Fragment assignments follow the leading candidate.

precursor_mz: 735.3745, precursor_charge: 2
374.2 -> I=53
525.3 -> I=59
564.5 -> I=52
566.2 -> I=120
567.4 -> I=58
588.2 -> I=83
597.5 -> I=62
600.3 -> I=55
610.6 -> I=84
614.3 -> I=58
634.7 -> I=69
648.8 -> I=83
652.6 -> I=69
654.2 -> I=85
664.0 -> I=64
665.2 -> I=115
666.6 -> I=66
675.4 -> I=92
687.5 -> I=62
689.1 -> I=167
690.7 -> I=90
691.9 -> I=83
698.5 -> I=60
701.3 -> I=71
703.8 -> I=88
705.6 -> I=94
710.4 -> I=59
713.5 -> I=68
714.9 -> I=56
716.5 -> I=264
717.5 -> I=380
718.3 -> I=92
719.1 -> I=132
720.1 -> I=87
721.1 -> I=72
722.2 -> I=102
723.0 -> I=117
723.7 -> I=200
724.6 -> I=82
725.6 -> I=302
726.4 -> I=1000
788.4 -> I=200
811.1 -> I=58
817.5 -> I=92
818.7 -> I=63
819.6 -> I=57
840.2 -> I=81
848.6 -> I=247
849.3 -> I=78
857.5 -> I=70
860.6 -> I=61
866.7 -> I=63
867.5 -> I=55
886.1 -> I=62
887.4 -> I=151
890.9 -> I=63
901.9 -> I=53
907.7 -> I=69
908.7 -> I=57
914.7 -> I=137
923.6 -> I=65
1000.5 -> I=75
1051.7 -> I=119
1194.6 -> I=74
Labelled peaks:
| m/z | ion |
|---|---|
| 374.2 | y4 |
| 588.2 | y6 +DV |
| 689.1 | y7 +T |
| 788.4 | y8 +V |
| 887.4 | y9 +V |
| 1194.6 | y12 +SGY |
| 566.2 | b5-NH3 |
| 665.2 | b6-NH3 |
| 654.2 | a6 |
| 726.4 | precursor-H2O^2 |
| 567.4 | b5-NH3 iso1 |
Best match: QFSGYVVTDVAAGR [99%]
Mass error: +2.3 ppm; Backbone bonds with an ion: 6 of 13; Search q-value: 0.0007; Organism: Ceratopteris richardii; Residues the ladder does not order: Q1-F2, S3-Y5, D9-V10, A11-R14

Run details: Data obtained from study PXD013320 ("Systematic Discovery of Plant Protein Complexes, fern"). Sample organism: Ceratopteris richardii. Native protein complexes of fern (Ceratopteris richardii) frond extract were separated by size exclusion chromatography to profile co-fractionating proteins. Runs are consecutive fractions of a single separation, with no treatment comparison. Conditions of this sample: run type: fraction series; material: frond extract; extract: native extract, size exclusion chromatography. Proteins were cut into peptides with trypsin. The instrument was Orbitrap Fusion. Fragment masses are of low resolution, good to about 0.5 m/z.